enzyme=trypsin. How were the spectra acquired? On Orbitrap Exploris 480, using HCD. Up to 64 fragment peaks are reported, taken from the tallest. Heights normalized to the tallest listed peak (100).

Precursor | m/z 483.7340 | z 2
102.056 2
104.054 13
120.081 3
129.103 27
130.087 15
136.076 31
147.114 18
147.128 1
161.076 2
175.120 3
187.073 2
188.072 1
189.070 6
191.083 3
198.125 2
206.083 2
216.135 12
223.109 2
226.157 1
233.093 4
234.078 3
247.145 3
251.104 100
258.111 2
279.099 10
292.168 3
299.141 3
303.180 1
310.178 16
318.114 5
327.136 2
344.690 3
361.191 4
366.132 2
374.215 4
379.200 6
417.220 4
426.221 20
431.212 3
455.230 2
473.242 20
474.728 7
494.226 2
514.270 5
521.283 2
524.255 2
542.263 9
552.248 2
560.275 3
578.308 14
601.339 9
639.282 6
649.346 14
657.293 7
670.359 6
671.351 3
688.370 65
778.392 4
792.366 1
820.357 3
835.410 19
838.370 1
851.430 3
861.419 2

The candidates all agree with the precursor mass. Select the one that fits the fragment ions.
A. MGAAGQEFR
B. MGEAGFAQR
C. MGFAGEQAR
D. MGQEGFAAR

Pick B, MGEAGFAQR. Matched b and y ion counts: 4 for A, 10 for B, 6 for C and 5 for D.

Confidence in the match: 90%
Assignments:
mz,ion
175.120,y1
303.180,y2
374.215,y3
521.283,y4
578.308,y5
649.346,y6
778.392,y7
835.410,y8
189.070,b2
318.114,b3
161.076,a2
474.728,p-H2O++
102.056,immonium E
104.054,immonium M
120.081,immonium F
Probably co-isolated: DYSKYYK (2+, m/z 483.73): y1 147.114, b2 279.099, y2 310.178, b3 366.132, y3 473.242, b4 494.226, y4 601.339, b5 657.293, y5 688.370, b6 820.357, y6 851.430